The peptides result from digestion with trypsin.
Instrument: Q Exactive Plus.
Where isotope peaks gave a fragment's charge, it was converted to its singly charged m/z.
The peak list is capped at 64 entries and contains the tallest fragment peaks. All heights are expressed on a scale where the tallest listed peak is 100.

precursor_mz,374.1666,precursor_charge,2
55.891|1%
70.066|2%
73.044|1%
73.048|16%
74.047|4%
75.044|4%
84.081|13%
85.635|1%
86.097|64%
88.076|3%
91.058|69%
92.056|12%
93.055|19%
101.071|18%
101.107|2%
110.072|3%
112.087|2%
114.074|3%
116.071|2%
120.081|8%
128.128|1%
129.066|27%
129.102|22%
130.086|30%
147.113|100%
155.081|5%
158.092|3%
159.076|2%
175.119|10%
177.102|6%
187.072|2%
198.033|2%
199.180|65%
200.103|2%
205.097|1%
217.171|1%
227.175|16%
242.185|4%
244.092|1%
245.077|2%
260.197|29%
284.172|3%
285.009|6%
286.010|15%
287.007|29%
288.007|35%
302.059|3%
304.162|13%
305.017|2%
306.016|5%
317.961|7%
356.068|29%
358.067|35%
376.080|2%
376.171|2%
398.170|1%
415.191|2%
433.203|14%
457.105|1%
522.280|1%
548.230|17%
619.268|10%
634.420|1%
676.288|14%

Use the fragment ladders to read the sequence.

The precursor has m/z 374.1666 and charge 2+, which gives a neutral mass of 746.319 Da.

The y-ion series, read from the C-terminus, with a start of 19.018 (water plus a proton):
y1 175.119: +156.101 = R
y2 304.162: +129.043 = E
y3 433.203: +129.041 = E
y4 548.230: +115.027 = D
y5 619.268: +71.038 = A
y6 676.288: +57.020 = G
Gap from the last y ion to MH+: 71.04 = A

With a proton (1.007) as the starting point, the b ladder from the N-terminus reads:
b(n) 129.066: +128.059 = perhaps Q, or A + G (order unknown)
b(n) 200.103: +71.037 = A

The peptide in the match is AGADEER, at 746.319 Da by calculation.

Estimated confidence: near certain, 99%
Explained peaks: 175.119: y1; 304.162: y2; 433.203: y3; 548.230: y4; 619.268: y5; 676.288: y6; 129.066: b2; 200.103: b3; 158.092: y1-NH3; 415.191: y3-H2O; 101.071: a2; 112.087: R-NH3 immonium